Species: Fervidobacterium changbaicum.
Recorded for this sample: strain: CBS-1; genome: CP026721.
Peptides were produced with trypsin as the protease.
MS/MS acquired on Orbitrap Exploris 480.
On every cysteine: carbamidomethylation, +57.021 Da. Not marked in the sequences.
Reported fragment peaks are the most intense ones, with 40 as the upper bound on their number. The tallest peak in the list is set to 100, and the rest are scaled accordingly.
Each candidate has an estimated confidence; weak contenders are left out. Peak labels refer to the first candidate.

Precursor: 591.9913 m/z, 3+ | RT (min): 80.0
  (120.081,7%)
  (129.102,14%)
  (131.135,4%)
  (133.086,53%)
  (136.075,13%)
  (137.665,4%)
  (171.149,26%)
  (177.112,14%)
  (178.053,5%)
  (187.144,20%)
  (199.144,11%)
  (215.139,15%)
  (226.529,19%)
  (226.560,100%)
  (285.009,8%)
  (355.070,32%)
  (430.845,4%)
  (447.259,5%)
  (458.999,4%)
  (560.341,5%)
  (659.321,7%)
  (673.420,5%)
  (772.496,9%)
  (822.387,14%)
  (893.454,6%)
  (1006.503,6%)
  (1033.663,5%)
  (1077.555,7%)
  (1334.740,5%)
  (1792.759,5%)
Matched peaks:
imm. Y 136.075
a(2) 187.144
b(2) 215.139
y(6) 659.321
y(7) 822.387
y(9) 1006.503
y(10) 1077.555
Ranked matches: {"TLIAANIALAYAQNGNR": 0.90}
Modified residues: none; Elemental formula: C77H128N24O24; Backbone bonds with an ion: 5 of 16; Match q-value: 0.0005